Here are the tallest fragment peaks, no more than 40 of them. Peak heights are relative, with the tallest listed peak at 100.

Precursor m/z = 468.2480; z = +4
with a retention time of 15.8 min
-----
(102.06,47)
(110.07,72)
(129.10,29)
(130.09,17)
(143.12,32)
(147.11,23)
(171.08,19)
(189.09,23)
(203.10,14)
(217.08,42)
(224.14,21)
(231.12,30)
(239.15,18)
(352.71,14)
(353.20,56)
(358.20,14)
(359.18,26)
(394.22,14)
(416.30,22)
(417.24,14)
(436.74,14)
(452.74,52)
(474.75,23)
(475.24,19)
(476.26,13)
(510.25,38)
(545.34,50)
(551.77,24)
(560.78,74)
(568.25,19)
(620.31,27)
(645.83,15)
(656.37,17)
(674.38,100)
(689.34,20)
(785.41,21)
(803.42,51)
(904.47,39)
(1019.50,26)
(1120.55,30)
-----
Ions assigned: y1+ = 147.11 | y3+ = 416.30 | y4+ = 545.34 | y5+ = 674.38 | y6+ = 803.42 | y7+ = 904.47 | y7++ = 452.74 | y8+ = 1019.50 | y8++ = 510.25 | y9+ = 1120.55 | y9++ = 560.78 | y11++ = 645.83 | y12++ = 689.34 | b3+ = 394.22 | y1-H2O+ = 129.10 | y1-NH3+ = 130.09 | y5-H2O+ = 656.37 | y6-H2O+ = 785.41 | y9-H2O++ = 551.77 | b2-H2O+ = 239.15 | b4-NH3+ = 476.26 | b6-NH3+ = 620.31 | b9-H2O++ = 474.75 | b9-NH3++ = 475.24 | int(TD-CO) = 189.09 | int(TD) = 217.08 | immonium E = 102.06 | immonium H = 110.07
Likeliest peptide: QKHVSGITDTEEERIK (secure, 99%)
Mods: none | Calculated mass: 1868.9592 Da | Precursor mass error: +2.0 ppm | Cleavages seen: 11 of 15 | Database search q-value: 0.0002 | Protein: Myomesin-1 (MYOM1, P52179) | Residues: 145-160 | Species: Homo sapiens | Measured neutral mass: 1868.963 Da | Stretches of unproven order: Q1-H3, G6-I7, R14-I15

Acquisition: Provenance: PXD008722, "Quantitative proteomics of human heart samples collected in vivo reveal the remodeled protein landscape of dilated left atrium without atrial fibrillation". The sample material stems from Homo sapiens. Recorded for this sample: material: right atrium biopsy; clinical group: mitral valve regurgitation; fraction: 1. Digestion enzyme: trypsin. Note that the data were acquired on Q Exactive with HCD fragmentation.